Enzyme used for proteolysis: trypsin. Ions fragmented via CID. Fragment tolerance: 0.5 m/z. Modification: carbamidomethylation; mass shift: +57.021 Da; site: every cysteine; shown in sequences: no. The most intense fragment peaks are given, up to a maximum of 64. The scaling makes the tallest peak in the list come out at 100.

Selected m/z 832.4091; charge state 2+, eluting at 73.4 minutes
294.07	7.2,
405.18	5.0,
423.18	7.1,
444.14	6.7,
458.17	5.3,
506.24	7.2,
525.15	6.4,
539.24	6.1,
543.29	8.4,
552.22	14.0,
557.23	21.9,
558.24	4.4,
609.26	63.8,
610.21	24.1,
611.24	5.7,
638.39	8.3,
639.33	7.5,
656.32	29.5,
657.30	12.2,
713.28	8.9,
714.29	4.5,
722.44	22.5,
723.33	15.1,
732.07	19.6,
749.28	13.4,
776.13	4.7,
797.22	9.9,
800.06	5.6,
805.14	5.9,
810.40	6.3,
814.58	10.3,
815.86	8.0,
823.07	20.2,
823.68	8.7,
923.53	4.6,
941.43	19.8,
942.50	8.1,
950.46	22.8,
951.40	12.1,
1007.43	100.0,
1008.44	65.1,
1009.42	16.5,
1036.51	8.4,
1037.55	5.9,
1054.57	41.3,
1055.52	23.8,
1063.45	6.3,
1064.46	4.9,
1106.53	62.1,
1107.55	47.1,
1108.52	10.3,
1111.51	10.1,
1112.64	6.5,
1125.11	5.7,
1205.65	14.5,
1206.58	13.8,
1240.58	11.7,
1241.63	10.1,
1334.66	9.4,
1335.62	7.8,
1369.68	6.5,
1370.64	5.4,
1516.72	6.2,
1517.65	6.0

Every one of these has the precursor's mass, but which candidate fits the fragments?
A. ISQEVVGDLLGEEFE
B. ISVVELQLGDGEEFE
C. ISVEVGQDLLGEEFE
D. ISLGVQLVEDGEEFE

The peptide is ISQEVVGDLLGEEFE (A). Counting the matched b and y ions gives 17 for A, 6 for B, 10 for C and 7 for D.

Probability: 99%
Assigned peaks: 610.21 y5, 723.33 y6, 951.40 y8, 1008.44 y9, 1206.58 y11, 458.17 b4, 557.23 b5, 656.32 b6, 713.28 b7, 941.43 b9, 1054.57 b10, 1111.51 b11, 1240.58 b12, 1369.68 b13, 1516.72 b14, 539.24 b5-H2O, 638.39 b6-H2O, 810.40 b8-H2O, 923.53 b9-H2O, 1036.51 b10-H2O, 823.68 p-H2O^2, 558.24 b5 isotope, 611.24 y5 isotope, 657.30 b6 isotope, 714.29 b7 isotope, 942.50 b9 isotope, 1009.42 y9 isotope, 1055.52 b10 isotope, 1112.64 b11 isotope, 1241.63 b12 isotope, 1370.64 b13 isotope, 1517.65 b14 isotope